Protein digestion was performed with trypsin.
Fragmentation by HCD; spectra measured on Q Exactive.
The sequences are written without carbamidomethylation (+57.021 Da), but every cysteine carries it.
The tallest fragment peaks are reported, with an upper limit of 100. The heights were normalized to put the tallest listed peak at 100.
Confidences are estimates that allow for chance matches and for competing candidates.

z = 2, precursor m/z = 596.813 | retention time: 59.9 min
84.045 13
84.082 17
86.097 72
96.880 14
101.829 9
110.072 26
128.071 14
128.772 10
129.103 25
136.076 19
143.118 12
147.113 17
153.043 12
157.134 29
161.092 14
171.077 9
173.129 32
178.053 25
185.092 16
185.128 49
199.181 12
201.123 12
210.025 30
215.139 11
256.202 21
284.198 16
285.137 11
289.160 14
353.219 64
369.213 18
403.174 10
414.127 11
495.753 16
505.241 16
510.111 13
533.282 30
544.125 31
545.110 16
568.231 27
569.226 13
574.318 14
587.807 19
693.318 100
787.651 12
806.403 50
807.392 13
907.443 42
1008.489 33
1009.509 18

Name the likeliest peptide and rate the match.
LATTLSTSENR
Estimated probability: 0.99

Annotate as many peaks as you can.
289.160 is y2 +NR, 505.241 is y4 +SE, 693.318 is y6 +ST, 806.403 is y7 +L, 907.443 is y8 +T, 1008.489 is y9 +T, 185.128 is b2 +LA, 495.753 is y9-H2O++, 369.213 is b4-H2O, 157.134 is a2, 587.807 is parent-H2O++, 173.129 is internal LS-CO, 201.123 is internal LS, 215.139 is internal TL, 84.045 is immonium E-H2O, 86.097 is immonium L/I

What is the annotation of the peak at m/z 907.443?
The ion at m/z 907.443 is y8, corresponding to the last 8 residues (TLSTSENR), charge 1+.

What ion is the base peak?
m/z 693.318 is y6: the last 6 residues (STSENR), charge 1+.